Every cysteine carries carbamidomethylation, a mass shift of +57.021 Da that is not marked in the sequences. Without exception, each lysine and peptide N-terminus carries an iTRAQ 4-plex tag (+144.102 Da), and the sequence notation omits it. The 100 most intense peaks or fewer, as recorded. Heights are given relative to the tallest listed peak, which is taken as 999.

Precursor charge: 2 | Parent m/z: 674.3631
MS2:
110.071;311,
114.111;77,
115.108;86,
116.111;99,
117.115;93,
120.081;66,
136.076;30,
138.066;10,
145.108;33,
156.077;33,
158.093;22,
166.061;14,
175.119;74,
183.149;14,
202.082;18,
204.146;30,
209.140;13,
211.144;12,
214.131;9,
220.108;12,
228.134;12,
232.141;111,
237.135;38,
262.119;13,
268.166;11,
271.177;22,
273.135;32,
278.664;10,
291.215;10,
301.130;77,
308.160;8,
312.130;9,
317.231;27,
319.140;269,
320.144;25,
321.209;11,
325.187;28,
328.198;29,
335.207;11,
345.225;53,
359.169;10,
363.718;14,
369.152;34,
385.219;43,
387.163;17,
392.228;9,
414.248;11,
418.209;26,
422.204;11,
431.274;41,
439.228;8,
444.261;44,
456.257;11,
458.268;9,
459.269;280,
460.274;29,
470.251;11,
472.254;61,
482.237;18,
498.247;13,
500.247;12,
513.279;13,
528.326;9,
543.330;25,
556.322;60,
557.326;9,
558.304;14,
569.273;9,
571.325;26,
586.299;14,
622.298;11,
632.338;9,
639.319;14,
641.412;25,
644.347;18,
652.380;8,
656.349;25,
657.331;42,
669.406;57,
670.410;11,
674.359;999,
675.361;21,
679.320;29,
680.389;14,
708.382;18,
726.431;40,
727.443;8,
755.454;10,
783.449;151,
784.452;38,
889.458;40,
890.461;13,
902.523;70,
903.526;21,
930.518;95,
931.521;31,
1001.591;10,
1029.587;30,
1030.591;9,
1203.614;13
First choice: SINPLGGFVHY (confidence 0.99)
PTMs: only the fixed ones
Elemental formula: C61[13C]3H94N15[15N]O16
Monoisotopic mass: 1346.7105 Da
Error: +0.9 ppm
Bond coverage: 9 of 10
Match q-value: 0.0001
Precursor neutral mass: 1346.712 Da
Specificity: one end was not made by the enzyme
Annotation: 674.36: prec++; 110.07: Imm-H; 459.27: b3+; 319.14: y2+; 783.45: b7+; 232.14: b1+; 116.11: reporter ion; 930.52: b8+; 117.12: reporter ion; 115.11: reporter ion; 114.11: reporter ion; 301.13: y2-H2O+; 902.52: a8+; 120.08: Imm-F; 472.25: int PLGGF; 556.32: b4+; 669.41: b5+; 345.23: b2+; 431.27: a3+; 726.43: b6+; 889.46: y8+; 237.14: int VH; 784.45: b7+ M+1; 145.11: cleaved tag; 931.52: b8+ M+1; 136.08: Imm-Y; 204.15: a1+; 1029.59: b9+; 460.27: b3+ M+1; 679.32: y6+; 325.19: int INP; 317.23: a2+; 418.21: y3+; 571.33: int PLGGFV; 641.41: a5+; 320.14: y2+ M+1; 903.53: a8+ M+1; 183.15: int PL-CO; 209.14: int VH-CO; 890.46: y8+ M+1; 262.12: int GGF; 228.13: int IN; 211.14: int PL; 268.17: int PLG; 622.30: y5+; 670.41: b5+ M+1; 1001.59: a9+; 755.45: a7+; 1030.59: b9+ M+1; 557.33: b4+ M+1; 528.33: a4+; 652.38: b5-NH3+

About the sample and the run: The sample was taken from Mus musculus. The sample: material: sperm; itraq mix: Cmtm4 knockout and wild type. Enzyme: trypsin. Tandem mass spectra were obtained on Q Exactive.